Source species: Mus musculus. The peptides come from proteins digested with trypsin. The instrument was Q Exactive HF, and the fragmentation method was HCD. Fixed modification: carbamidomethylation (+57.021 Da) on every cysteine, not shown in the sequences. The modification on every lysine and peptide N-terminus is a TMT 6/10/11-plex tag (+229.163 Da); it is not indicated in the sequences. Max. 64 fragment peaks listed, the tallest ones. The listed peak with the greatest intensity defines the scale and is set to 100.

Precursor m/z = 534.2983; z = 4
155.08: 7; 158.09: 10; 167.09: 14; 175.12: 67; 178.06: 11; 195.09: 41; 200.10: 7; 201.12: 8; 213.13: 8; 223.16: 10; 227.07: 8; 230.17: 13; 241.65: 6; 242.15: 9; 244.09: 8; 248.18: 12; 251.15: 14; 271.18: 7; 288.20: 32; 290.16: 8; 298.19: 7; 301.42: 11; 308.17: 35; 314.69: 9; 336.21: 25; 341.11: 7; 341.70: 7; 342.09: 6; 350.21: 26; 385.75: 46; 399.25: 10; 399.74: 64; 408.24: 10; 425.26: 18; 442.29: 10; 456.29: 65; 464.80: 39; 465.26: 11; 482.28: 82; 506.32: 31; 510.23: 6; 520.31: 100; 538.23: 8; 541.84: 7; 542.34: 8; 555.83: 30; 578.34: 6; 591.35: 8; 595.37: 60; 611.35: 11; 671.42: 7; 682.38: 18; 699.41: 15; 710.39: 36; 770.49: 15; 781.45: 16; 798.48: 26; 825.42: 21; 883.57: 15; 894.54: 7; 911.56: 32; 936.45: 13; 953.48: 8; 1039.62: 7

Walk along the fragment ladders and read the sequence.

Neutral precursor mass: 2133.164 Da, from m/z 534.2983 at charge 4+.

y-ion ladder, read starting at the C-terminus, from H2O plus a proton (19.018):
y1 175.12: +156.10 = R
y2 288.20: +113.08 = L/I
y3 425.26: +137.06 = H
y4 482.28: +57.02 = G
y5 595.37: +113.09 = L/I
y6 710.39: +115.02 = D
y7 825.42: +115.03 = D
y8 953.48: +128.06 = Q
Last y ion to MH+: 1180.69 = an unresolved gap

b ladder, starting at 1.007 for a proton, read from the N-terminus:
b? 699.41: +698.40 = an unresolved gap
b? 798.48: +99.07 = V
b? 911.56: +113.08 = L/I
b? 1039.62: +128.06 = Q

Joining the ladders at b 1039.62 and y 953.48: 142.08 = perhaps A + A

From these steps alone: [gap 698.40]VLQ[gap 142.08]QDDLGHLR. Leu and Ile weigh the same, so both are written L.

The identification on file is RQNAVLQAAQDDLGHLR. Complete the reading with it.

- (tmt)-RQNA: calculated 698.403, observed 698.40
- AA: calculated 142.074, observed 142.08
Its calculated mass is 2133.161 Da, and the precursor gives 2133.164.

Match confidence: secure
Peak labels:
* 175.12 = y1
* 288.20 = y2
* 425.26 = y3
* 213.13 = y3^2+
* 482.28 = y4
* 241.65 = y4^2+
* 595.37 = y5
* 298.19 = y5^2+
* 710.39 = y6
* 825.42 = y7
* 953.48 = y8
* 314.69 = b3^2+
* 699.41 = b4
* 350.21 = b4^2+
* 798.48 = b5
* 399.74 = b5^2+
* 911.56 = b6
* 456.29 = b6^2+
* 1039.62 = b7
* 520.31 = b7^2+
* 555.83 = b8^2+
* 591.35 = b9^2+
* 158.09 = y1-17
* 271.18 = y2-17
* 408.24 = y3-17
* 465.26 = y4-17
* 578.34 = y5-17
* 936.45 = y8-17
* 611.35 = b3-17
* 682.38 = b4-17
* 341.70 = b4-17^2+
* 781.45 = b5-17
* 894.54 = b6-17
* 671.42 = a4
* 770.49 = a5
* 883.57 = a6
* 167.09 = int GH-28
* 195.09 = int GH
* 200.10 = int QA
* 223.16 = int HL-28
* 242.15 = int LQ
* 244.09 = int QD
* 251.15 = int HL
* 308.17 = int LGH
* 230.17 = intact tag